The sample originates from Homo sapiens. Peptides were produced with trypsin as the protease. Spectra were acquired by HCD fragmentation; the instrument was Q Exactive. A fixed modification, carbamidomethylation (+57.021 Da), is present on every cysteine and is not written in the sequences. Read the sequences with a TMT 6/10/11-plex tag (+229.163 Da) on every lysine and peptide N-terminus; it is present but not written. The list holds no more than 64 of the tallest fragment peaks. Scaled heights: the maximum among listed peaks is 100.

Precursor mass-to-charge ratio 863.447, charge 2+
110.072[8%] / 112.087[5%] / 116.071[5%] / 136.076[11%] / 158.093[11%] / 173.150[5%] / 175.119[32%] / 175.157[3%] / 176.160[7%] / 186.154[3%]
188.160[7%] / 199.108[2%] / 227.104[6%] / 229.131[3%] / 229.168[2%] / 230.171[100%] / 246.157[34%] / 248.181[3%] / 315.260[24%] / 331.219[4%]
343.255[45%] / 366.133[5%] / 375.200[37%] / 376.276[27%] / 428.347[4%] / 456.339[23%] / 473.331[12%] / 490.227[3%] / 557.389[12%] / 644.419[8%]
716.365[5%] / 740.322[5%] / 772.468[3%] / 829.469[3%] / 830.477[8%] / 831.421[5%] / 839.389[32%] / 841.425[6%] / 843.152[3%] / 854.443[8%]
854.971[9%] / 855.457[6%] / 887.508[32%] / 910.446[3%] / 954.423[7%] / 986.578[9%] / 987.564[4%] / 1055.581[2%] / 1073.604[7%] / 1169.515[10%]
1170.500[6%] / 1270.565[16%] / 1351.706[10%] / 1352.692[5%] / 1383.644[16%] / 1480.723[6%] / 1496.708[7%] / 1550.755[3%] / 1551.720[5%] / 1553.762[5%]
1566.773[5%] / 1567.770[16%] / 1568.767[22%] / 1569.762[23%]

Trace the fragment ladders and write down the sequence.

Neutral mass 1724.879 Da (precursor m/z 863.447, 2+).

Beginning at water plus a proton (19.018), read the y ions from the C-terminus:
y1 175.119: +156.101 = R
y2 246.157: +71.038 = A
y3 375.200: +129.043 = E
y4 490.227: +115.027 = D
y6 740.322: +250.095 = possibly S + Y
y7 839.389: +99.067 = V
y8 954.423: +115.034 = D
y10 1169.515: +215.092 = possibly N + T, or Q + S
y11 1270.565: +101.050 = T
y12 1383.644: +113.079 = L/I
The gap from the last y ion to the whole peptide (MH+) is 342.24, which corresponds to L/I with the terminal +229.16

Beginning at a proton (1.007), read the b ions from the N-terminus:
b1 343.255: +342.248 = L/I with the terminal +229.16
b2 456.339: +113.084 = L/I
b3 557.389: +101.050 = T
b4 644.419: +87.030 = S
b6 887.508: +243.089 = possibly D + Q, or E + N, or G + W
b7 986.578: +99.070 = V
b8 1073.604: +87.026 = S
b10 1351.706: +278.102 = possibly D + Y, or F + M
From the last b ion to the whole peptide (MH+ - H2O): 356.17 = a gap that this step does not resolve

Joining the ladders at b 644.419 and y 954.423: 128.05 = Q
Joining the ladders at b 1073.604 and y 490.227: 163.06 = Y

Spectrum assigned to LLTSQDVSYDEAR (calc. 1724.878 Da). Caveat: nothing in these steps tells L from I.

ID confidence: confident, 99%
Labelled peaks: 112.09 = imm. R-NH3 | 136.08 = imm. Y | 158.09 = y1-NH3 | 175.12 = y1 | 229.13 = y2-NH3 | 230.17 = whole tag | 246.16 = y2 | 315.26 = a1 | 343.26 = b1 | 366.13 = internal SYD | 375.20 = y3 | 428.35 = a2 | 456.34 = b2 | 490.23 = y4 | 557.39 = b3 | 644.42 = b4 | 740.32 = y6 | 839.39 = y7 | 854.44 = precursor-H2O 2+ | 887.51 = b6 | 954.42 = y8 | 986.58 = b7 | 1073.60 = b8 | 1169.52 = y10 | 1270.57 = y11 | 1351.71 = b10 | 1383.64 = y12 | 1480.72 = b11